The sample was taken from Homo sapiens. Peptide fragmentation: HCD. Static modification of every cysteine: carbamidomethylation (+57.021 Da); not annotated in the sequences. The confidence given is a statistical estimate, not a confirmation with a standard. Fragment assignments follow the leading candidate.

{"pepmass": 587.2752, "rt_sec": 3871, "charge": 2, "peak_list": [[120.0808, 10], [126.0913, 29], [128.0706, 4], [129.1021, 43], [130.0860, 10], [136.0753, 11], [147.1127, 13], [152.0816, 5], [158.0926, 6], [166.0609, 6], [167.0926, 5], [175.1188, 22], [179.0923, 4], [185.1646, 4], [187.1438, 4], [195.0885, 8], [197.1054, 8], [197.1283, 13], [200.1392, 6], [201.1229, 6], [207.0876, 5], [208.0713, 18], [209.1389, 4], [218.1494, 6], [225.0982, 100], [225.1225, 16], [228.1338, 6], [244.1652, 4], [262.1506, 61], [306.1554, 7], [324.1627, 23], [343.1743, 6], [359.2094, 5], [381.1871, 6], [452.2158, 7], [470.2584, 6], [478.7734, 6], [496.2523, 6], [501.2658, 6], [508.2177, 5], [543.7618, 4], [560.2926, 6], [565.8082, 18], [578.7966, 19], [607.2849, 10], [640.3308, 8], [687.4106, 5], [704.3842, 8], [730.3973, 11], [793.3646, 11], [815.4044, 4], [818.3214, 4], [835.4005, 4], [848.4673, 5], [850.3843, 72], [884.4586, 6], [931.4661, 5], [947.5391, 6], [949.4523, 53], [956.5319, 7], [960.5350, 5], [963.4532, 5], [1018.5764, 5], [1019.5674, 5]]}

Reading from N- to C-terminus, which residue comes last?
Arginine (R).

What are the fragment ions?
{"175.1188": "y1 +R", "262.1506": "y2 +S", "508.2177": "y4 +MD", "607.2849": "y5 +V", "793.3646": "y6 +W", "850.3843": "y7 +G", "949.4523": "y8 +V", "543.7618": "y9^2 +H", "225.0982": "b2 +SH", "324.1627": "b3 +V", "381.1871": "b4 +G", "158.0926": "y1-NH3", "207.0876": "b2-H2O", "306.1554": "b3-H2O", "197.1054": "a2", "343.1743": "internal VGW"}

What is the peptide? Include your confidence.
SHVGWVMDSR
Match probability: 0.99

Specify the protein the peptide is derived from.
La-related protein 1 (LARP1, Q6PKG0), residues 830 to 839.

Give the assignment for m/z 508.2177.
m/z 508.2177 is y4: the last 4 residues (MDSR), charge 1+.

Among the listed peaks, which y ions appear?
y1, y2, y4, y5, y6, y7, y8 and y9.

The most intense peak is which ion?
The ion b2 gives the peak at m/z 225.0982; it corresponds to the first 2 residues (SH), charge 1+.